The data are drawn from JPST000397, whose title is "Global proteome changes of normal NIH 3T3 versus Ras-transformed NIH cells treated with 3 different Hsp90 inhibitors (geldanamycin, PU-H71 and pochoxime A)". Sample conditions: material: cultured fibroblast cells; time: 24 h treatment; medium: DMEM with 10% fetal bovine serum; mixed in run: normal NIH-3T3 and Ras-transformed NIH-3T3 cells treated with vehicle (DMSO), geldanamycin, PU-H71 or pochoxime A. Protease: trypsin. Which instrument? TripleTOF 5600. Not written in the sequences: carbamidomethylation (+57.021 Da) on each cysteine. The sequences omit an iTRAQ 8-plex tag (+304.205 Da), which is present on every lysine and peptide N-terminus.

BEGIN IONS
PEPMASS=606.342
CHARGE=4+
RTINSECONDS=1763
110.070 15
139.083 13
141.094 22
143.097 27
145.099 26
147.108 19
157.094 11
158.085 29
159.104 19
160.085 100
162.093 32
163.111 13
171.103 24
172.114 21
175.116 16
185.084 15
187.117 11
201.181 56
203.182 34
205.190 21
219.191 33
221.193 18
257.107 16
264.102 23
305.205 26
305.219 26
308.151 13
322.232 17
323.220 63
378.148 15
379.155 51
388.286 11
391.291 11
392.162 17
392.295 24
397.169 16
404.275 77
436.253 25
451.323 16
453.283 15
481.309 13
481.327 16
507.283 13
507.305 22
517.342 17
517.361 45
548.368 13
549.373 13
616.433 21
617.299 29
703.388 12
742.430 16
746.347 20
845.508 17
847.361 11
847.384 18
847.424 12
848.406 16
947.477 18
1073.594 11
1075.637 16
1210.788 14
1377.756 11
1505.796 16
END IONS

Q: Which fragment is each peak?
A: 175.116 = y1; 617.299 = y5; 746.347 = y6; 847.384 = y7; 404.275 = b1; 517.361 = b2; 616.433 = b3; 845.508 = b5

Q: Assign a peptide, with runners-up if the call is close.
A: VLVNDAQKVTEGQQER [very strong]

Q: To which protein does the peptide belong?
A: Transcription intermediary factor 1-beta (Trim28, Q62318), residues 313 to 328.

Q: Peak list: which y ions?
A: y1, y5, y6 and y7.

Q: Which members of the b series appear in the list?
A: b1, b2, b3 and b5.